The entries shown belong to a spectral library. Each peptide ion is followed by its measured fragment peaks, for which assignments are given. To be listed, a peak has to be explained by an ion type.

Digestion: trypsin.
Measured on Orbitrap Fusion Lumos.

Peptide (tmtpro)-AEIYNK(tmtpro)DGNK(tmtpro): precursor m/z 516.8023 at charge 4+
(136.08,58) <Y immonium>,
(278.11,7) <int(YN)>,
(305.21,33) <whole tag>,
(376.25,17) <b1>,
(451.32,26) <y1>,
(477.30,6) <a2>,
(505.29,100) <b2>,
(547.35,7) <y2-H2O>,
(548.33,7) <y2-NH3>,
(565.36,11) <y2>,
(576.85,4) <y5-NH3²⁺>,
(585.36,15) <y5²⁺>,
(590.39,10) <a3>,
(600.37,5) <b3-H2O>,
(618.38,80) <b3>,
(622.38,17) <y3>,
(633.37,5) <y6-H2O²⁺>,
(633.87,6) <y6-NH3²⁺>,
(642.38,12) <y6²⁺>,
(662.38,8) <int(NK(tmtpro)D)>,
(719.40,4) <y4-H2O>,
(720.38,5) <y4-NH3>,
(721.91,3) <b7²⁺>,
(723.91,3) <y7²⁺>,
(737.41,15) <y4>,
(781.44,14) <b4>
Probability: 99%

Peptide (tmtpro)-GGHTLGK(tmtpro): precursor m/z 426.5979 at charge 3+
(110.07,46) <H immonium>,
(187.14,13) <int(TL-CO)>,
(215.14,3) <int(TL)>,
(278.66,62) <b3²⁺>,
(320.18,47) <b4-H2O²⁺>,
(329.19,33) <b4²⁺>,
(362.24,10) <b1>,
(419.26,94) <b2>,
(451.32,15) <y1>,
(508.34,100) <y2>,
(528.32,15) <a3>,
(556.32,25) <b3>,
(621.43,36) <y3>,
(704.47,3) <y4-H2O>,
(722.47,10) <y4>
Probability: 99%

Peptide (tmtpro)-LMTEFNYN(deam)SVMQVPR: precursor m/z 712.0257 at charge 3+
(120.08,51) <F immonium>,
(136.08,28) <Y immonium>,
(175.12,8) <y1>,
(250.12,5) <int(NY-CO)>,
(255.14,17) <y2-NH3>,
(260.11,10) <int(MQ)>,
(262.12,14) <int(FN)>,
(272.17,42) <y2>,
(278.11,6) <int(NY)>,
(279.10,4) <int(YN(deam))>,
(305.21,9) <whole tag>,
(359.17,5) <int(VMQ)>,
(371.24,19) <y3>,
(390.30,6) <a1>,
(418.30,44) <b1>,
(499.30,25) <y4>,
(549.34,40) <b2>,
(630.34,61) <y5>,
(632.38,18) <b3-H2O>,
(650.39,31) <b3>,
(729.41,19) <y6>,
(751.43,15) <a4>,
(761.42,10) <b4-H2O>,
(779.43,100) <b4>,
(816.44,56) <y7>,
(898.50,5) <a5>,
(926.50,27) <b5>,
(931.46,59) <y8>,
(1012.55,5) <a6>,
(1040.54,25) <b6>,
(1094.53,19) <y9>,
(1208.57,7) <y10>,
(1209.57,8) <y10 13C>
Probability: 99%

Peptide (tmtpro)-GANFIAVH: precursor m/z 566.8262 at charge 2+
(110.07,21) <H immonium>,
(120.08,14) <F immonium>,
(156.08,70) <y1>,
(237.13,4) <y2-H2O>,
(255.14,16) <y2>,
(305.21,2) <whole tag>,
(326.18,7) <y3>,
(362.24,5) <b1>,
(405.28,2) <a2>,
(433.27,8) <b2>,
(439.27,1) <y4>,
(519.32,2) <a3>,
(547.32,56) <b3>,
(666.39,21) <a4>,
(694.38,100) <b4>,
(779.47,9) <a5>,
(790.45,2) <b5-NH3>,
(807.47,37) <b5>,
(850.51,3) <a6>,
(861.48,3) <b6-NH3>,
(878.50,51) <b6>,
(949.58,3) <a7>,
(977.57,8) <b7>
Probability: 99%

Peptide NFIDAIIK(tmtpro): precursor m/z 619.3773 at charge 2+
(120.08,11) <F immonium>,
(187.07,2) <int(DA)>,
(229.12,6) <int(ID)>,
(234.12,71) <a2>,
(262.12,39) <b2>,
(300.15,16) <int(IDA)>,
(305.21,5) <whole tag>,
(357.19,5) <b3-H2O>,
(358.18,5) <b3-NH3>,
(375.20,24) <b3>,
(376.18,6) <int(FID)>,
(451.32,81) <y1>,
(473.20,5) <b4-NH3>,
(490.23,10) <b4>,
(533.27,3) <a5>,
(544.24,4) <b5-NH3>,
(561.26,10) <b5>,
(564.40,100) <y2>,
(677.49,27) <y3>,
(748.52,19) <y4>,
(845.54,2) <y5-H2O>,
(863.55,32) <y5>,
(976.63,8) <y6>
Probability: 99%

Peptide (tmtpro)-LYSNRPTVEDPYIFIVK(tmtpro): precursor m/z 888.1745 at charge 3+
(261.12,5) <int(PY)>,
(305.21,13) <whole tag>,
(418.30,13) <b1>,
(451.32,45) <y1>,
(469.77,9) <b5²⁺>,
(550.39,37) <y2>,
(581.36,6) <b2>,
(663.47,18) <y3>,
(731.88,6) <b10-NH3²⁺>,
(740.39,100) <b10²⁺>,
(810.54,19) <y4>,
(870.45,27) <b12²⁺>,
(921.52,6) <b5-NH3>,
(926.99,19) <b13²⁺>,
(927.49,31) <b13²⁺ 13C>,
(1000.52,19) <b14²⁺>,
(1001.02,28) <b14²⁺ 13C>,
(1057.06,7) <b15²⁺>,
(1057.57,17) <b15²⁺ 13C>,
(1183.74,26) <y7>,
(1479.78,18) <b10>
Probability: 99%